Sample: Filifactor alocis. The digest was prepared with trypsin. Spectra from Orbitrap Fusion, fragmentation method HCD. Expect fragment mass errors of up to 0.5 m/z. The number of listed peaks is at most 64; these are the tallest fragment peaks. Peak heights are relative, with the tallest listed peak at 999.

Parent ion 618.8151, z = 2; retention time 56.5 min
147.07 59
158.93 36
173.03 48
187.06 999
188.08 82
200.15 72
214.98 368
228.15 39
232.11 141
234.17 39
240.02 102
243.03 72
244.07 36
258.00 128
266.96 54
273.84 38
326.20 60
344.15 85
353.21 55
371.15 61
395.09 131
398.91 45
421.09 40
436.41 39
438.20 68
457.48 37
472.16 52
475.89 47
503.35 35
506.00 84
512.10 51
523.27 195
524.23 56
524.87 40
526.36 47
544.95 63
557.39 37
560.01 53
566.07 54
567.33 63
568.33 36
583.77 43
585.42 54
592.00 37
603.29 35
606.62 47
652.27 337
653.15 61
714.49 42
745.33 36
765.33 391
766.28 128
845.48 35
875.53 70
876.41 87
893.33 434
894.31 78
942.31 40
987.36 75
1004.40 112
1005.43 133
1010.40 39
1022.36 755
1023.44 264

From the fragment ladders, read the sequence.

The precursor, m/z 618.8151 with charge state 2+, has neutral mass 1235.616 Da.

We read the y series from the C-terminus, starting from water plus a proton (19.018):
y2 232.11: +213.09 = a gap, perhaps G + R, or N + V
y3 395.09: +162.98 = Y
y4 523.27: +128.18 = K/Q
y5 652.27: +129.00 = E
y6 765.33: +113.06 = L/I
y7 893.33: +128.00 = K/Q
y8 1022.36: +129.03 = E
From the final y ion to the full peptide (MH+): 214.26 = a gap, perhaps D + V, or L/I + T

Reading from the N-terminal end, the b series starts at a proton (1.007):
b2 214.98: +213.97 = a gap, perhaps D + V, or L/I + T
b3 344.15: +129.17 = E
b4 472.16: +128.01 = K/Q
b5 585.42: +113.26 = L/I
b 1005.43: +420.01 = an unassigned stretch
Interval from the last b ion to the full peptide (MH+ less H2O): 213.18 = a gap, perhaps G + R, or N + V

Sequence with mass gaps: <gap 213.97>E(K/Q)LE(K/Q)Y<gap 213.09>. Any L could be I.

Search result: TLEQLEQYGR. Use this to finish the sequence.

213.97: TL, 214.132 by calculation
213.09: GR, 213.123 by calculation
Peptide mass: 1235.615 Da (calculated).

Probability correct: 99%
Explained peaks: {"a_2": 187.06, "y_8": 1022.36, "y_7": 893.33, "y_6": 765.33, "b_2": 214.98, "y_5": 652.27, "y_8+i": 1023.44, "y_4": 523.27, "y_2": 232.11, "b_8": 1005.43, "y_3": 395.09, "y_6+i": 766.28, "y_8-H2O": 1004.40, "y_7-NH3": 876.41, "b_3": 344.15, "y_7+i": 894.31, "b_8-H2O": 987.36, "b_5-H2O": 567.33, "y_5+i": 653.15, "b_3-H2O": 326.20, "y_4+i": 524.23, "b_5": 585.42, "b_4": 472.16}